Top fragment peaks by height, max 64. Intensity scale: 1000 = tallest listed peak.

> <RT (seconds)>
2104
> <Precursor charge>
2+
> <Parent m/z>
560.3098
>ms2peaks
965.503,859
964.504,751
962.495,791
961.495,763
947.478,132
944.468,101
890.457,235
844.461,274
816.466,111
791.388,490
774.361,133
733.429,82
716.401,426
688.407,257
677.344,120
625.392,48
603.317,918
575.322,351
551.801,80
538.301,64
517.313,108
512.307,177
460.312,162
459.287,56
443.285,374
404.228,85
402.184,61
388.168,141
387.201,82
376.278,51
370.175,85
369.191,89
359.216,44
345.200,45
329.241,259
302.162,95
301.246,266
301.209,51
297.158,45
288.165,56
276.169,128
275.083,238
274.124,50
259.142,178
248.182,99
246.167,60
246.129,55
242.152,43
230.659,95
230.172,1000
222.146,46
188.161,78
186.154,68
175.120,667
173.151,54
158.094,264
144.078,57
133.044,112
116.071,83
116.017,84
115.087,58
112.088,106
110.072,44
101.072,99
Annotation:
101.072	Imm-Q
112.088	Imm-R-NH3
133.044	Imm-C(cam)
158.094	y1-NH3
175.120	y1
230.172	cleaved tag
259.142	y2-NH3
276.169	y2
301.246	a1
329.241	b1
387.201	y3-NH3
388.168	int NC(cam)L
402.184	int C(cam)LQ
404.228	y3
443.285	b2
517.313	y4
551.801	parent-NH3(2+)
575.322	a3
603.317	b3
677.344	y5
688.407	a4
716.401	b4
774.361	y6-NH3
791.388	y6
816.466	a5
844.461	b5
Proposed peptide: (tmt)-VNC(cam)LQTR (99%)
Chemical formula: C43[13C]4H83N14[15N]O14S; Theoretical neutral mass: 1118.6069 Da; Intensity explained: 54%; Bonds covered: 6 of 6; Protein match: Afamin (AFM, P43652); Protein's organism: Homo sapiens; Observed mass: 1118.605 Da; Stretches of unproven order: none

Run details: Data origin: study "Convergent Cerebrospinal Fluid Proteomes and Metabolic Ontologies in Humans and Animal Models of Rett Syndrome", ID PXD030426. Species in the dataset: Homo sapiens and Rattus norvegicus. The proteins were cleaved with trypsin. Measured on Orbitrap Fusion Lumos (HCD).